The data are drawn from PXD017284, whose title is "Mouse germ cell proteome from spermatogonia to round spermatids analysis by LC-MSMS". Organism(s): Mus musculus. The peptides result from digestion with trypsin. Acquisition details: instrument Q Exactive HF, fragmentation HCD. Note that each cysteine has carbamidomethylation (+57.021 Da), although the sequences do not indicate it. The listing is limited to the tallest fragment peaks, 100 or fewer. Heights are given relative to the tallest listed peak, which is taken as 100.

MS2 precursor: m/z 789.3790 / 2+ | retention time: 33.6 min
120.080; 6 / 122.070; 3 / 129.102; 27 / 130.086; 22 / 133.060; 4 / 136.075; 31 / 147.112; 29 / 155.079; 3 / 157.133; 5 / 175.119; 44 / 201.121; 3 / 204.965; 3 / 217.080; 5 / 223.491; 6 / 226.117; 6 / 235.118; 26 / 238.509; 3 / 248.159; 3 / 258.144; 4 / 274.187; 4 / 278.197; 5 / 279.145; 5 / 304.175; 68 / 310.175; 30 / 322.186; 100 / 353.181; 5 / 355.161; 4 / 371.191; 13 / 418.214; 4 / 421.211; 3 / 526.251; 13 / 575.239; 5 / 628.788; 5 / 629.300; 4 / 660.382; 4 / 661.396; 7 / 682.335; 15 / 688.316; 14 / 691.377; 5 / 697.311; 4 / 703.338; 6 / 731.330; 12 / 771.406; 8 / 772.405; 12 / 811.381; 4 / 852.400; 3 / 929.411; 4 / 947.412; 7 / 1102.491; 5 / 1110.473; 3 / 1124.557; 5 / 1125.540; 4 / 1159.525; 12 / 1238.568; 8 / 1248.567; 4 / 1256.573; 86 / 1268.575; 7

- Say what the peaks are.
  147.112 [y1 +K] | 310.175 [y2 +Y] | 526.251 [y4 +SE] | 682.335 [y6 +GV] | 811.381 [y7 +E] | 1102.491 [y10 +AGY] | 1159.525 [y11 +G] | 1256.573 [y12 +P] | 628.788 [y12++] | 697.311 [y13++ +H] | 322.186 [b3 +AIH] | 1268.575 [b13] | 129.102 [y1-H2O] | 130.086 [y1-NH3] | 421.211 [y3-H2O] | 1238.568 [y12-H2O] | 688.316 [y13-H2O++] | 304.175 [b3-H2O] | 157.133 [a2] | 155.079 [int(PG)] | 217.080 [int(SE)] | 226.117 [int(PGA)] | 235.118 [int(HP)] | 575.239 [int(PGAGYE)] | 136.075 [imm Y]

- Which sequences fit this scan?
  AIHPGAGYEGVSEYK
Certainty: 0.99
Competing matches: none